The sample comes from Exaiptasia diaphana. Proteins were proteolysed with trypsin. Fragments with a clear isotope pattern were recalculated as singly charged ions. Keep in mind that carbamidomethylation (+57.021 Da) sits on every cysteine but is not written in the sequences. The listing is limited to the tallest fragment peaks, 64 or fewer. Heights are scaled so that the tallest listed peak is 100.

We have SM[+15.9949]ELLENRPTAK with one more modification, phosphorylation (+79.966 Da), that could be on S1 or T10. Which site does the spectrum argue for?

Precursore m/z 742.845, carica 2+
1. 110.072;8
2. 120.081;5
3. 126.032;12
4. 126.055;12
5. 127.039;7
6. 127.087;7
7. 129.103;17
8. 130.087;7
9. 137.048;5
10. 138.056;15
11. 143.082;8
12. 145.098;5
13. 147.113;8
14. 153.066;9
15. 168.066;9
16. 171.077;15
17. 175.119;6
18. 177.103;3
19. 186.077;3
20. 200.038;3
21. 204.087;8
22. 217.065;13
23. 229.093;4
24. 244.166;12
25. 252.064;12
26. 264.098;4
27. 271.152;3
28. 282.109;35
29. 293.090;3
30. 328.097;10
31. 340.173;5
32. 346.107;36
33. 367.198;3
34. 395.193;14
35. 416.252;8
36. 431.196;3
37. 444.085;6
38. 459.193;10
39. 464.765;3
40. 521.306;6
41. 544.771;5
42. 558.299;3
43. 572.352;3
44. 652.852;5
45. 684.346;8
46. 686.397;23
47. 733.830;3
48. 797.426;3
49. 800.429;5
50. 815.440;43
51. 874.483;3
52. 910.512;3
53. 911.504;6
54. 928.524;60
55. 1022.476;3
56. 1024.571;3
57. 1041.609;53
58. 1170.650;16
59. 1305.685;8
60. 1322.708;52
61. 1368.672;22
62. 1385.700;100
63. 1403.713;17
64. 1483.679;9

What is seen for y7 at 815.440, y8 at 928.524 and y9 at 1041.609 fits S1 and does not fit T10. The site of modification is S1; the peptide is S[+79.9663]M[+15.9949]ELLENRPTAK.

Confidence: high, 99%
Interpreted peaks:
129.103	y1-H2O
130.087	y1-NH3
147.113	y1
217.065	b2-H3PO4
346.107	b3-H3PO4
416.252	y4
444.085	b3
459.193	b4-H3PO4
464.765	y8++
521.306	y9++
572.352	y5
686.397	y6
797.426	y7-H2O
815.440	y7
910.512	y8-H2O
911.504	y8-NH3
928.524	y8
1041.609	y9
1170.650	y10